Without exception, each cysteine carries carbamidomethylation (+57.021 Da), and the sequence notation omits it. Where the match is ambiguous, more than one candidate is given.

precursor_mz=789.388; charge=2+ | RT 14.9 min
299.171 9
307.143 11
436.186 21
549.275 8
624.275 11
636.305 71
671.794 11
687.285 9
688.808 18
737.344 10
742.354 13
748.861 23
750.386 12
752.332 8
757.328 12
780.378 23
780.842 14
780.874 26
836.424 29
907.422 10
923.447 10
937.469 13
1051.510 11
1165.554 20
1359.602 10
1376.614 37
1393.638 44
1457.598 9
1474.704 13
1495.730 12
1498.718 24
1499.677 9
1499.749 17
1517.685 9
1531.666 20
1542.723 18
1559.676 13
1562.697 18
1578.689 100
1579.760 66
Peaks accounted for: y_2 at 307.143, y_3 at 436.186, y_4 at 549.275, y_5 at 636.305, y_7 at 836.424, y_8 at 937.469, y_9 at 1051.510, y_10 at 1165.554, y_12 at 1393.638, b_3 at 299.171, b_7 at 742.354, y_12-17 at 1376.614, y_12-17^2 at 688.808, b_6-17 at 624.275, prec-18^2 at 780.378, prec-17^2 at 780.874
Assignment: AINNNNTSISLECK
Chance of being right: 0.99
Lower-ranked matches: -
Monoisotopic mass: 1576.7515 Da
Intensity explained: 44%
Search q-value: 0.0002
Protein match: Proteasome subunit alpha type-3, putative (PBANKA_0808200, A0A509AIB6)
Taxon: Plasmodium berghei
Observed mass: 1576.761 Da
Stretches of unproven order: A1-I2, S8-I9, C13-K14

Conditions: Digestion was done with trypsin. Instrument for these spectra: timsTOF Pro.